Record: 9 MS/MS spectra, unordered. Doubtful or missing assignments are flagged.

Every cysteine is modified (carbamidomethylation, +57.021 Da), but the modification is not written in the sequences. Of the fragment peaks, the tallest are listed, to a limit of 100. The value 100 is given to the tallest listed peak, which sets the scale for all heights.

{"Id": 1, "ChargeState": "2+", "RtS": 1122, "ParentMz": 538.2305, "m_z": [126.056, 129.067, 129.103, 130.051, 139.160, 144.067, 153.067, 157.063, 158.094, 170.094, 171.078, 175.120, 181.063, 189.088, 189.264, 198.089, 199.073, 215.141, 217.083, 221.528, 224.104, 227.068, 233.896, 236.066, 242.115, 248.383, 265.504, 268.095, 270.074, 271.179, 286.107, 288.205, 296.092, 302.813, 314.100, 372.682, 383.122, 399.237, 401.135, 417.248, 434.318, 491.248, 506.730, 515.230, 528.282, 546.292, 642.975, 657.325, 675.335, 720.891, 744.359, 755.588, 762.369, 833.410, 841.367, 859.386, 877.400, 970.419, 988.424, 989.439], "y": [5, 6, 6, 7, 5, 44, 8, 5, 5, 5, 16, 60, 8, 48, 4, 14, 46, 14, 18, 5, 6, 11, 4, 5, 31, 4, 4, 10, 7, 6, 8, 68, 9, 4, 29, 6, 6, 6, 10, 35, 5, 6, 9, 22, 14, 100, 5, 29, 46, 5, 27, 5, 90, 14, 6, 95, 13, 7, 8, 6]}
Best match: DTD(-h2o)SEEEIR (likely, 65%) or DT(-h2o)DSEEEIR (long shot, 15%) or D(-h2o)TDSEEEIR (long shot, 5%) or DTDS(-h2o)EEEIR (long shot, 5%)
Same sequence; the site is what is uncertain.
Protein: Calmodulin isoform X1 (LOC113505800, A0A7E5WVW2)
Matched peaks (best match): 158.094 y1-NH3, 175.120 y1, 189.088 a2, 199.073 b2-H2O, 217.083 b2, 271.179 y2-NH3, 286.107 a3, 288.205 y2, 296.092 b3-H2O, 314.100 b3, 372.682 y6-H2O++, 383.122 b4-H2O, 399.237 y3-H2O, 401.135 b4, 417.248 y3, 528.282 y4-H2O, 546.292 y4, 657.325 y5-H2O, 675.335 y5, 744.359 y6-H2O, 762.369 y6, 841.367 y7-H2O, 859.386 y7

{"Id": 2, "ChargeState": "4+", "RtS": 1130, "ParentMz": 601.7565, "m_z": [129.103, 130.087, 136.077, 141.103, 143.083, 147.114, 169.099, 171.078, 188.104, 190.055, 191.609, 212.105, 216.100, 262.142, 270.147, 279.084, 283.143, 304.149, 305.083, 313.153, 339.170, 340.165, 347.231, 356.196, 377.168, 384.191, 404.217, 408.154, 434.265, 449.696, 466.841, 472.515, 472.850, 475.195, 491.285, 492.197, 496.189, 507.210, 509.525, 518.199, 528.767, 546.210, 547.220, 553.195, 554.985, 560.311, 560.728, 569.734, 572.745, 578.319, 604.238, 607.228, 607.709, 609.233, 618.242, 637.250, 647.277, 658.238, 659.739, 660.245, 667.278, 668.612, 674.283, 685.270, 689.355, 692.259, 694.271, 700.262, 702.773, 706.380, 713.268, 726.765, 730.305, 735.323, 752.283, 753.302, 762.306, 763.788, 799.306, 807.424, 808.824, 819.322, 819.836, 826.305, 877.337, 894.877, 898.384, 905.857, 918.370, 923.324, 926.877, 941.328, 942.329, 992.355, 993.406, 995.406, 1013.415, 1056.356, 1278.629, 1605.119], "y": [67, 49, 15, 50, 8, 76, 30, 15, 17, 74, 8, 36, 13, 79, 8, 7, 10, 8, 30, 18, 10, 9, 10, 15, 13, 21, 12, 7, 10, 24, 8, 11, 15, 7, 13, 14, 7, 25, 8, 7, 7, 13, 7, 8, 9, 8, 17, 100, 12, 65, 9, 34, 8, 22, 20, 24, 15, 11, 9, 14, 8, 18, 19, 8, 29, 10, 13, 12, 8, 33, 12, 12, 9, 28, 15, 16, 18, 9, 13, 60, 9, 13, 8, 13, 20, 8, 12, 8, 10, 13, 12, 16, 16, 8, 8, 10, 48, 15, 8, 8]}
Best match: APNTPASGANGDGSM(ox)SQTQSGSTVK and a potassium ion in place of a proton (+37.956 Da), position not fixed by the fragments (very likely, 90%)
Protein: Protease 1 (P15636)
Matched peaks: 129.103 y1-H2O, 130.087 y1-NH3, 141.103 a2, 147.114 y1, 169.099 b2, 216.100 int ASG, 270.147 int TPA, 283.143 b3, 313.153 int PNT, 347.231 y3, 356.196 a4, 384.191 b4, 404.217 y8++, 434.265 y4, 491.285 y5, 560.311 y6-H2O, 578.319 y6, 689.355 y7-NH3, 706.380 y7, 753.302 y15-H2O++, 762.306 y15++, 807.424 y8, 894.877 y19-CH4SO++, 918.370 y19-NH3++, 926.877 y19++

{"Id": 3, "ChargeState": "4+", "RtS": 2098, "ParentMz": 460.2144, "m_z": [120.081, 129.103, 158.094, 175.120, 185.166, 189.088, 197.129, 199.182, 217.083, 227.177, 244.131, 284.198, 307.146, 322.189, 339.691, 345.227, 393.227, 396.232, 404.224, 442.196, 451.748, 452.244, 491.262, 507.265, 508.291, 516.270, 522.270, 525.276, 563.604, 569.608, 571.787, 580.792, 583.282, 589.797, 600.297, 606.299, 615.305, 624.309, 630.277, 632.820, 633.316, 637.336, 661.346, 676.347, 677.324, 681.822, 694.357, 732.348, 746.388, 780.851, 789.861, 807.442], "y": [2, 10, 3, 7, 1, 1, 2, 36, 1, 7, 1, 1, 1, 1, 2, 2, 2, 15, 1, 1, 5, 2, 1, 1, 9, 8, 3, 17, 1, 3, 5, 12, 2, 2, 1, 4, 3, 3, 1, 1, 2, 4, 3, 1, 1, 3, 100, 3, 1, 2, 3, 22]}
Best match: MKDTDSEEE(-h2o)IREAFR (likely, 75%) or something else (long shot, 25%)
Matched peaks: 120.081 immonium F, 158.094 y1-NH3, 175.120 y1, 322.189 y2, 339.691 y5++, 393.227 y3, 396.232 y6++, 451.748 y7++, 507.265 y8-H2O++, 516.270 y8++, 522.270 y4, 569.608 y14+++, 571.787 y9-H2O++, 580.792 y9++, 615.305 y10-H2O++, 624.309 y10++, 661.346 y5-NH3, 681.822 y11++, 732.348 y12++, 780.851 y13-H2O++, 789.861 y13++

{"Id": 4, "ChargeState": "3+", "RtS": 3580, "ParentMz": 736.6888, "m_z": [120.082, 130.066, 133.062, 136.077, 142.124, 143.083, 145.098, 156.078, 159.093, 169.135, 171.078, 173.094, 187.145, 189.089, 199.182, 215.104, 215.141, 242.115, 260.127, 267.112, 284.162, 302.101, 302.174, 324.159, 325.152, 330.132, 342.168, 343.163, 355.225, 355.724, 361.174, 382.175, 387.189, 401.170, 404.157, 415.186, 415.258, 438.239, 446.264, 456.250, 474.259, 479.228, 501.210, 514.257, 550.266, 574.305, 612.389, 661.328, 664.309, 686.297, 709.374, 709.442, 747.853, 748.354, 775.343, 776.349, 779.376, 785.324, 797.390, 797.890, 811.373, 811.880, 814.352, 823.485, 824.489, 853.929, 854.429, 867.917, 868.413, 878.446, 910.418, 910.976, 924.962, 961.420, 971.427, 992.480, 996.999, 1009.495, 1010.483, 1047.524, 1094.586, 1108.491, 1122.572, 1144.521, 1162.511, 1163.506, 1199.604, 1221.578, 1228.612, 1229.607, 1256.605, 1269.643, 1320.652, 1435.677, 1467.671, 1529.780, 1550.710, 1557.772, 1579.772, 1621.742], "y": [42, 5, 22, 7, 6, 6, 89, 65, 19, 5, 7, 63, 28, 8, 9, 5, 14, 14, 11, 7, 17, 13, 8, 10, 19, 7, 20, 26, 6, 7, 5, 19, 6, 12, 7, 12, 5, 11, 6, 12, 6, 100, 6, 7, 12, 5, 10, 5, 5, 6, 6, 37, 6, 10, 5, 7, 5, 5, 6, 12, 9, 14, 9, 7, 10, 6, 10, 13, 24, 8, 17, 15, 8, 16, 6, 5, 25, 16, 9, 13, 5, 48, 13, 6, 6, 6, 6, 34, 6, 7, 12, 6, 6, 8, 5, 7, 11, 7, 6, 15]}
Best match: TASTIIADDVIFFQNAPPEH, carrying a sodium ion in place of a proton (+21.982 Da) at an undetermined site (very likely, 90%)
Protein: Single-stranded DNA-binding protein, mitochondrial (LOC113508427, A0A7E5X262)
Matched peaks: 120.082 immonium F, 145.098 a2, 156.078 y1, 171.078 int ST-H2O, 173.094 b2, 187.145 int TI-CO, 189.089 int ST, 215.141 int TI, 242.115 b3-H2O, 260.127 b3, 267.112 y2-H2O, 284.162 int STI-H2O, 302.174 int STI, 324.159 int PPE, 343.163 b4-H2O, 361.174 b4, 382.175 y3, 415.258 int STII, 446.264 a5, 456.250 b5-H2O, 474.259 b5, 479.228 y4, 550.266 y5, 664.309 y6, 775.343 y7-NH3, 811.373 y14++, 811.880 y14++ isotope, 867.917 y15++, 868.413 y15++ isotope, 910.418 b9, 1009.495 b10, 1094.586 a11, 1122.572 b11, 1199.604 y10, 1269.643 b12, 1435.677 y12, 1550.710 y13, 1621.742 y14

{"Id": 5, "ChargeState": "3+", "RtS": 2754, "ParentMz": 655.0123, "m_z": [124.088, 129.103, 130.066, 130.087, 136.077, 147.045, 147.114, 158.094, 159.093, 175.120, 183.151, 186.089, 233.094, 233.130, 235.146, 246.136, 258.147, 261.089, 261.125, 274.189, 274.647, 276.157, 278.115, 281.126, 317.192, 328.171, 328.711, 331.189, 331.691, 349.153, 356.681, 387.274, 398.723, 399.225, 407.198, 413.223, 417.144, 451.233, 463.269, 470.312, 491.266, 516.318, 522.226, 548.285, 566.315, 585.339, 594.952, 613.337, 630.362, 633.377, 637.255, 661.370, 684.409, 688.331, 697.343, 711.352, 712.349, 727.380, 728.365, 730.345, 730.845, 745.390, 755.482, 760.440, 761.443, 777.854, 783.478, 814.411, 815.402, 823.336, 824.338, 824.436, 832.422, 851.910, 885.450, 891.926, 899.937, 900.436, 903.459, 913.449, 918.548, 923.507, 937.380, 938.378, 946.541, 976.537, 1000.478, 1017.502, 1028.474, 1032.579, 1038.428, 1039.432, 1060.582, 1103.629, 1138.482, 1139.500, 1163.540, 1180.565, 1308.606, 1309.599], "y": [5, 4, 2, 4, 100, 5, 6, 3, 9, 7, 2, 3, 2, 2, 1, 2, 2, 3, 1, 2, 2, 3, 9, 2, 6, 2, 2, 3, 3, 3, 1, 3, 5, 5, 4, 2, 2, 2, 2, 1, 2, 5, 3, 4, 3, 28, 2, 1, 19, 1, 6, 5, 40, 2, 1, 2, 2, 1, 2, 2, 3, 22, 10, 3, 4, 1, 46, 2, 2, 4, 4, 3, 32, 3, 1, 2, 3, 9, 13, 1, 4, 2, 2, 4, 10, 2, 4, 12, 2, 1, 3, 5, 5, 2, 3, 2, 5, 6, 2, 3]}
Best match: SRIIDVVYNASN(deam)NELVR (near certain, 98%)
Calculated monoisotopic mass: 1962.0171 Da
Bond coverage: 13 of 16
Matched peaks: 136.077 immonium Y, 158.094 y1-NH3, 175.120 y1, 186.089 int NA, 274.189 y2, 278.115 int YN, 349.153 int YNA, 387.274 y3, 470.312 b4, 516.318 y4, 566.315 b10++, 585.339 b5, 613.337 y5-NH3, 630.362 y5, 684.409 b6, 727.380 y6-H2O, 728.365 y6-NH3, 745.390 y6, 755.482 a7, 783.478 b7, 814.411 y7-H2O, 815.402 y7-NH3, 832.422 y7, 885.450 y8-H2O, 903.459 y8, 918.548 a8, 946.541 b8, 1000.478 y9-NH3, 1017.502 y9, 1060.582 b9, 1163.540 y10-NH3, 1180.565 y10

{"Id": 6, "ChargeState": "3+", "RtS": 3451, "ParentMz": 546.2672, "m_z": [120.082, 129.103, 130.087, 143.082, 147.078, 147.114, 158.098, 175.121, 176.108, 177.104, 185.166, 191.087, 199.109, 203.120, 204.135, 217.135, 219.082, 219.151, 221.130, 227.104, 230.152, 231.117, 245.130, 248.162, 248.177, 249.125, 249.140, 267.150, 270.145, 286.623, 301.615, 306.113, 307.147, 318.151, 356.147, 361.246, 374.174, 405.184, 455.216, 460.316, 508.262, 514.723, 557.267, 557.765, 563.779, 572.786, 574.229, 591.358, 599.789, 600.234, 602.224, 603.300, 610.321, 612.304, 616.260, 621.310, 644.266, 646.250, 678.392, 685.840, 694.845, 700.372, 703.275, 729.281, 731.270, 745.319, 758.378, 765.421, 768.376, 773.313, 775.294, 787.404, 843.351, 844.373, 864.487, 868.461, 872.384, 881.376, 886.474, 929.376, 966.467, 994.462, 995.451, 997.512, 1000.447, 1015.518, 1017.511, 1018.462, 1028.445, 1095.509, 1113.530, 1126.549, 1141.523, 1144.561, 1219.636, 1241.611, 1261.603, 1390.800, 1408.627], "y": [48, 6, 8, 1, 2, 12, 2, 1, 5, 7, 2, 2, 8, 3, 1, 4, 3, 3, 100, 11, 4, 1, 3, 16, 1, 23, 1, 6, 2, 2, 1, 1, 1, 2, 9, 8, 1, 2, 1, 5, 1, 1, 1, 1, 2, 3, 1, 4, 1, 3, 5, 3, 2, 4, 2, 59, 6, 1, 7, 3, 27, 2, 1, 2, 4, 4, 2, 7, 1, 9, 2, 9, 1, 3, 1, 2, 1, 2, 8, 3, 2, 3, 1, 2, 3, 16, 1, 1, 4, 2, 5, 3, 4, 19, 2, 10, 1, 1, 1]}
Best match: TFFPEEVSSMVLTK, carrying a sodium ion in place of a proton (+21.982 Da) at an undetermined site (very likely, 90%)
Matched peaks: 120.082 immonium F, 129.103 y1-H2O, 130.087 y1-NH3, 147.114 y1, 191.087 int SM-CO, 199.109 int PE-CO, 217.135 int FP-CO, 219.082 int SM, 221.130 a2, 227.104 int PE, 230.152 y2-H2O, 231.117 b2-H2O, 245.130 int FP, 248.162 y2, 249.125 b2, 306.113 int SSM, 318.151 int SMV, 361.246 y3, 374.174 int FPE, 405.184 int VSSM, 460.316 y4, 508.262 y9++, 563.779 y10-H2O++, 572.786 y10++, 591.358 y5, 612.304 y11-H2O++, 621.310 y11++, 678.392 y6, 685.840 y12-H2O++, 694.845 y12++, 745.319 a6, 765.421 y7, 768.376 y13++, 773.313 b6, 864.487 y8, 872.384 b7, 997.512 y9-H2O, 1015.518 y9, 1028.445 b9-H2O, 1126.549 y10-H2O, 1144.561 y10, 1241.611 y11

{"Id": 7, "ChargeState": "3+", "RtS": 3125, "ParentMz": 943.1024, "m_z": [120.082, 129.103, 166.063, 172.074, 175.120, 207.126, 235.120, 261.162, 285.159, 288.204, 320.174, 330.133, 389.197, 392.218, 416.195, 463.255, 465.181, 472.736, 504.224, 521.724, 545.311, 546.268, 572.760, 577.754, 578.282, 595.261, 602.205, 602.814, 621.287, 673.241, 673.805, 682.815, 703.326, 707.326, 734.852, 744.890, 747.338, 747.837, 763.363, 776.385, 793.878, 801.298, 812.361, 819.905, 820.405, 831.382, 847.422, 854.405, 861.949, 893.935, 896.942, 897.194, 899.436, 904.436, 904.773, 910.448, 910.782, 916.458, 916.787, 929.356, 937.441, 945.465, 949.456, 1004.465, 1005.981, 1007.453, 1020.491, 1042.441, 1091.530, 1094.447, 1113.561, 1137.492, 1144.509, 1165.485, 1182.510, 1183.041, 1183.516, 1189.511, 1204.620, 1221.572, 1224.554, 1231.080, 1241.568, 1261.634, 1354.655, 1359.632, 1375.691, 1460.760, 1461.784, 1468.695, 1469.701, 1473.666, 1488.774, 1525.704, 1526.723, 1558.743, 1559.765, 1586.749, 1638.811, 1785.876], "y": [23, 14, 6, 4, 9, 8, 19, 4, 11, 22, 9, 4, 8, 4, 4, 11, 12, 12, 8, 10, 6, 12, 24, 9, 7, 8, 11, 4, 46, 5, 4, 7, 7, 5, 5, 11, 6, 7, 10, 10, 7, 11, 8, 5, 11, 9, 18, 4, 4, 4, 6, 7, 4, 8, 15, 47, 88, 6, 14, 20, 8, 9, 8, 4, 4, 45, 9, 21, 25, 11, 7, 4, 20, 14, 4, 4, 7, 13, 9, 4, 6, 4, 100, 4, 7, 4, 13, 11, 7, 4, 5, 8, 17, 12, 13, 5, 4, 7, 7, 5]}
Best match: RYS(ph)DAQQLFLGNLPHCATEEELR (near certain, 98%)
Calculated monoisotopic mass: 2826.2796 Da
Bond coverage: 17 of 22
Protein: Ras GTPase-activating protein-binding protein 2 (LOC113493164, A0A7E5VES6)
Matched peaks: 120.082 immonium F, 172.074 int GN, 175.120 y1, 207.126 int PH-CO, 235.120 int PH, 261.162 int LF, 285.159 int LGN, 288.204 y2, 320.174 b2, 389.197 b3-H3PO4, 416.195 b7-H3PO4++, 465.181 b7++, 472.736 b8-H3PO4++, 521.724 b8++, 546.268 b9-H3PO4++, 572.760 y9++, 595.261 b9++, 602.205 b4, 602.814 b10-H3PO4++, 621.287 y10++, 673.241 b5, 703.326 b6-H3PO4, 734.852 y12++, 744.890 b13-H3PO4++, 763.363 y13++, 776.385 y6, 793.878 b13++, 801.298 b6, 819.905 y14++, 831.382 b7-H3PO4, 847.422 y7, 861.949 b15-H3PO4++, 910.448 parent-H3PO4+++, 910.782 parent-H3PO4+++ isotope, 929.356 b7, 1007.453 y8, 1042.441 b8, 1091.530 b9-H3PO4, 1113.561 y19++, 1144.509 y9, 1189.511 b9, 1204.620 b10-H3PO4, 1221.572 b21-H3PO4++, 1241.568 y10, 1261.634 b11-H3PO4, 1354.655 y11, 1375.691 b12-H3PO4, 1468.695 y12, 1469.701 y12 isotope, 1473.666 b12, 1488.774 b13-H3PO4, 1525.704 y13, 1558.743 a13, 1586.749 b13, 1638.811 y14, 1785.876 y15

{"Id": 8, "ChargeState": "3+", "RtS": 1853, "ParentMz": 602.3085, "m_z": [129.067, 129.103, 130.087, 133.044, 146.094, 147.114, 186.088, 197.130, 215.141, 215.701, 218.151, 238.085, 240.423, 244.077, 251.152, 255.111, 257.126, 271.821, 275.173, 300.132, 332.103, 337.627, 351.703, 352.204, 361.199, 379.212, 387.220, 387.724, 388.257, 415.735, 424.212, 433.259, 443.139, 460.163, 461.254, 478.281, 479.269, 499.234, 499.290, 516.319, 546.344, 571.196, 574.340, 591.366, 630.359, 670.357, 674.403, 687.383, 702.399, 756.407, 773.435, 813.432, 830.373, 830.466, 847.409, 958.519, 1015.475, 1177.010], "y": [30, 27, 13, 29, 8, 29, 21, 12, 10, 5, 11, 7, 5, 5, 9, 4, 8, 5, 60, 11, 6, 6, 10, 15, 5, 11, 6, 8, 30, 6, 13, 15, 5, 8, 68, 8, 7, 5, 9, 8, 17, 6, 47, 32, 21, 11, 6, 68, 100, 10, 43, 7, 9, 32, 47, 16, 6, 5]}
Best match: (pyro)-EIVHLQAGQCGNQIGAK (long shot, 35%) or (pyro)-EIVHIQAGQCGNQIGAK (long shot, 35%) or something else (long shot, 30%)
I/L variants: identical fragment masses.
Matched peaks (best match): 129.067 int AG, 129.103 y1-H2O, 130.087 y1-NH3, 133.044 immonium C(cam), 147.114 y1, 186.088 int GQ, 197.130 a2, 218.151 y2, 251.152 int HL, 257.126 int QAG, 275.173 y3, 300.132 int GNQ, 332.103 int CGN, 351.703 b6++, 379.212 int HLQ, 387.220 b7++, 388.257 y4, 415.735 b8++, 424.212 y8++, 433.259 a4, 460.163 int QCGN, 461.254 b4, 478.281 int VHLQ, 499.290 y5-NH3, 516.319 y5, 546.344 a5, 574.340 b5, 630.359 y6, 670.357 y7-NH3, 674.403 a6, 687.383 y7, 702.399 b6, 756.407 b7-NH3, 773.435 b7, 813.432 b8-NH3, 830.466 b8, 847.409 y8, 958.519 b9, 1015.475 y10-NH3

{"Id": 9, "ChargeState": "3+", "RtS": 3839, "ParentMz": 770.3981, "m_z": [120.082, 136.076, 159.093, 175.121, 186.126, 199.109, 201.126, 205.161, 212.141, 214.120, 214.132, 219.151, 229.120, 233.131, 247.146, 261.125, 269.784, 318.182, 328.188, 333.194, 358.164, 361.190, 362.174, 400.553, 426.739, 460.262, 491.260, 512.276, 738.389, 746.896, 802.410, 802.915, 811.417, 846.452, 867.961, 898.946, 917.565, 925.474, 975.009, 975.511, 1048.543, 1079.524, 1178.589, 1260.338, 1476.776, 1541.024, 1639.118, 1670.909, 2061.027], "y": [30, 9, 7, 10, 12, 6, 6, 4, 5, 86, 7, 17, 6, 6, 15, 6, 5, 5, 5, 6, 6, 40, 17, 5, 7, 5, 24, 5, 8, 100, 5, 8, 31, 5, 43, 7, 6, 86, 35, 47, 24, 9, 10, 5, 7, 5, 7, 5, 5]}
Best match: (carb)-AVFVDLEPTVVDEVRTGTYR (toss-up, 40%) or something else (toss-up, 60%)
Matched peaks: 120.082 immonium F, 136.076 immonium Y, 175.121 y1, 186.126 a2, 199.109 int PT, 201.126 int TV, 214.120 b2, 219.151 int VF-CO, 229.120 int DL, 247.146 int VF, 328.188 int VDL, 333.194 a3, 358.164 int DLE, 361.190 b3, 362.174 int FVD, 426.739 y7++, 460.262 b4, 491.260 y8++, 512.276 int PTVVD, 738.389 y13-NH3++, 746.896 y13++, 802.410 y14-H2O++, 802.915 y14-H2O++ isotope, 811.417 y14++, 867.961 y15++, 925.474 y16++, 975.009 y17++, 975.511 y17++ isotope, 1048.543 y18++, 1079.524 y9-NH3, 1178.589 y10-NH3

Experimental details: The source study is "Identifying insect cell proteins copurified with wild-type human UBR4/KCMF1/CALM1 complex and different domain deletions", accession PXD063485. The material is from Trichoplusia ni. The sample: strain: High Five cells; material: purified recombinant human UBR4/KCMF1/CALM1 complex with copurified insect proteins; extract: HisTrap affinity and size-exclusion purification. The enzyme used for digestion was trypsin. Spectra were acquired by HCD fragmentation; the instrument was Orbitrap Exploris 480.